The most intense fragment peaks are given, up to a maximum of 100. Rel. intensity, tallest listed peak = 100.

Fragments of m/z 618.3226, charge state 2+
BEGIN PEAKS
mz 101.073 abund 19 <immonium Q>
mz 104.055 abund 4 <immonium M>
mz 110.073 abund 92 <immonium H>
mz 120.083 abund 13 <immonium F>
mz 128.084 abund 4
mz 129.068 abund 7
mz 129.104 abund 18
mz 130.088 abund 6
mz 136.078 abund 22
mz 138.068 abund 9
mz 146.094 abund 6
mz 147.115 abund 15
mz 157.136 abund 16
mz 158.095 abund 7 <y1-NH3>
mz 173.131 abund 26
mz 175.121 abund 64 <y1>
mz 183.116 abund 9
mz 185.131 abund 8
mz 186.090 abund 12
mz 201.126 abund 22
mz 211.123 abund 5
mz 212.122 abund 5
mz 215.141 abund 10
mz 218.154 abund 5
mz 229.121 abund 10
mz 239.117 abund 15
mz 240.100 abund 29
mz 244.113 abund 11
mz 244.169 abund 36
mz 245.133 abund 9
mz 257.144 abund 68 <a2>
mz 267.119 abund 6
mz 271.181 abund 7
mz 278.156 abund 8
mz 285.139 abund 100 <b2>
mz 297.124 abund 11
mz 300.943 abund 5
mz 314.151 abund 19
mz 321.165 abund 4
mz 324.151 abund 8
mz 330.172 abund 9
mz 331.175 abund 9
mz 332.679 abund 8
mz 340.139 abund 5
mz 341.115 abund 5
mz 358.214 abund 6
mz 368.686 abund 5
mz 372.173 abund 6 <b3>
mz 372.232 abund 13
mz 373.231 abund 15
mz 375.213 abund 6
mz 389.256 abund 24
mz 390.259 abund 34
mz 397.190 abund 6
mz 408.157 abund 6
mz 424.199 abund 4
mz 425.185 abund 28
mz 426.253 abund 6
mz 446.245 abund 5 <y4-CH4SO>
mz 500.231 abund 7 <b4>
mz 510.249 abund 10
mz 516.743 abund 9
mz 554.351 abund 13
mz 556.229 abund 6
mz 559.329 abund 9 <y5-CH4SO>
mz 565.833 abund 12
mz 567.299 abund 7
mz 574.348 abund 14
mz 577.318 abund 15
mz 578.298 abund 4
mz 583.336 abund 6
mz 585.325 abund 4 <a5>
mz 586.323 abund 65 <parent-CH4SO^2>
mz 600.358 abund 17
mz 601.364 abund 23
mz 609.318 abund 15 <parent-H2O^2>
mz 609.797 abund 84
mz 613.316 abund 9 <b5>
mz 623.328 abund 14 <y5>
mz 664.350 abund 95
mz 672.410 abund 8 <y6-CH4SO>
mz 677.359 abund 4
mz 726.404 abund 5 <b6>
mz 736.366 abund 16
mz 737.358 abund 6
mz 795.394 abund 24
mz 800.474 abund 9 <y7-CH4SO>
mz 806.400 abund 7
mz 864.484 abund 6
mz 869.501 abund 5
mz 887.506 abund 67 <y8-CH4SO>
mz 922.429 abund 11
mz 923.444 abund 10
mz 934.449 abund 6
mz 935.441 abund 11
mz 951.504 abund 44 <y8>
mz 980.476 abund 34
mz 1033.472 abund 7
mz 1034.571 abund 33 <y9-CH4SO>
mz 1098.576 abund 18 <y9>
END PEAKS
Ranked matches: {"HFSQIITSM(ox)R": "99%"}
Mods: oxidation on M9; Formula: C53H86N16O16S; Theoretical neutral mass: 1234.6128 Da; Intensity explained: 40%; Bonds covered: 7 of 9; Source protein: Collagenase-like protease (yrrO, A0A1D2LTC6); Residues: 367-376; Protein's organism: Brochothrix thermosphacta; Neutral mass: 1234.631 Da; Stretches of unproven order: T7-M9
Likely interfering peptide: QQGQMPGSTFR/2 at m/z 618.80, with 314.151: b3 | 567.299: y5 | 664.350: y6 | 795.394: y7 | 980.476: y9

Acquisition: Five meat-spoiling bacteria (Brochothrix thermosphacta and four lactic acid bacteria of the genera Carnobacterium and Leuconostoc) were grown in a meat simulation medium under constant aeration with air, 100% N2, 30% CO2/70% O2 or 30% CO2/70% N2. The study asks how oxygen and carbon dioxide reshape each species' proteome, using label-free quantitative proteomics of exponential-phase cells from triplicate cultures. Experimental condition: material: bacterial cells; medium: meat simulation medium; time: exponential growth phase. The digest was prepared with trypsin. Note that the data were acquired on Q Exactive HF-X with HCD fragmentation.